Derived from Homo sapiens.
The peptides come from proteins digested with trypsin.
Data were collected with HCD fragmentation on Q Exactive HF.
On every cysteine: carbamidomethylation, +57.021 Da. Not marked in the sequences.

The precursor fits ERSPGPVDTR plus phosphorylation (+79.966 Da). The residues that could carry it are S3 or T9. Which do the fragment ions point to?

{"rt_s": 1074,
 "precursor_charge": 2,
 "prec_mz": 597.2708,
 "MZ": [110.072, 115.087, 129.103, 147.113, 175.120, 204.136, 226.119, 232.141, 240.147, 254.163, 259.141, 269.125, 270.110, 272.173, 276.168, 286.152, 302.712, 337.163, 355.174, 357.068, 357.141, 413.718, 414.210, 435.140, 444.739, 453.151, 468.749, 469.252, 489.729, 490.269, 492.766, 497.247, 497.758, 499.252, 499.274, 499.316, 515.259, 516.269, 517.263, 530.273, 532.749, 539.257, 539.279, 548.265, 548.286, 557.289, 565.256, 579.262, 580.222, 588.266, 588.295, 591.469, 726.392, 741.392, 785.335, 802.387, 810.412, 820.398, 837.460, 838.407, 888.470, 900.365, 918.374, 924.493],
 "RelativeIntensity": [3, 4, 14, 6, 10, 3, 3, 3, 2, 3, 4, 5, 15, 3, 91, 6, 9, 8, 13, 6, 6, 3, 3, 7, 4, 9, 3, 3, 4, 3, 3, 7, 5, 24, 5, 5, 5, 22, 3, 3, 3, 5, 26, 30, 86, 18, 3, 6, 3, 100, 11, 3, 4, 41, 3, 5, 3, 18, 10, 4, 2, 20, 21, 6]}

A fit to y2 at 276.168, y7 at 741.392 and b8 at 918.374 is obtained with S3 and not with T9. The site is S3, that is, ERS[Phospho]PGPVDTR.

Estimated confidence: firm, 99%
Fragment annotation: 175.120 (y1), 276.168 (y2), 490.269 (y4), 741.392 (y7), 532.749 (y9^2), 286.152 (b2), 453.151 (b3), 918.374 (b8), 259.141 (y2-NH3), 810.412 (y8-H3PO4), 269.125 (b2-NH3), 355.174 (b3-H3PO4), 435.140 (b3-H2O), 785.335 (b7-H2O), 820.398 (b8-H3PO4), 900.365 (b8-H2O), 548.286 (precursor-H3PO4^2), 588.266 (precursor-H2O^2)